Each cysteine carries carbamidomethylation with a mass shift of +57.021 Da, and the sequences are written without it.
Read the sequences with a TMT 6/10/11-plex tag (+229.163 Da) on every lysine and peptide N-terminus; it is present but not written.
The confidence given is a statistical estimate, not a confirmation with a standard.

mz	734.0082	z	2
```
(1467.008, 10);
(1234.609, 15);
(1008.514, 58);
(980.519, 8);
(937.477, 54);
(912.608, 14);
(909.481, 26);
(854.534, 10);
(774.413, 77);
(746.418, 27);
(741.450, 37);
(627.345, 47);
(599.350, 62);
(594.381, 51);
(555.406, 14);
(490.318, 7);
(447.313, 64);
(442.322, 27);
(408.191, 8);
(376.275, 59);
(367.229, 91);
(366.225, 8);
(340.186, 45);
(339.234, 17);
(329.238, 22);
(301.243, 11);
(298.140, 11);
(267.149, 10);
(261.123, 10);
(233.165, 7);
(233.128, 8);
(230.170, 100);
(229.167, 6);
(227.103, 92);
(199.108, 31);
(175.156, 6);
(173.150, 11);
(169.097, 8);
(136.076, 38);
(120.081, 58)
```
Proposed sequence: VLLPVLLNK (prob. 90%)
PTMs: only the fixed ones; Chemical formula: C65[13C]8H129N13[15N]2O15; Mass error: +1.1 ppm; Matched intensity: 21%; Backbone bonds with an ion: 5 of 8; Protein: Syntaxin-binding protein 3 (STXBP3, O00186); Organism: Homo sapiens; Precursor neutral mass: 1466.002 Da; Stretches of unproven order: P4-L7
Peak labels:
mz,ion
230.170,intact tag
376.275,y_1
442.322,b_2
329.238,b_1
555.406,b_3
912.608,y_6
301.243,a_1
1467.008,prec
490.318,y_2

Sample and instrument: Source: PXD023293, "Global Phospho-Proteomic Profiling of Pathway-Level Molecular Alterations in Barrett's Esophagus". The origin of the sample is Homo sapiens. The sample: material: esophageal biopsy; multiplexed: Barrett's esophagus, paired adjacent normal and non-Barrett's control biopsies. Proteins were subjected to digestion with trypsin. What were the spectra measured on? Q Exactive HF-X. The peak lists were processed by MaxQuant, which moves fragments of known charge to their 1+ m/z.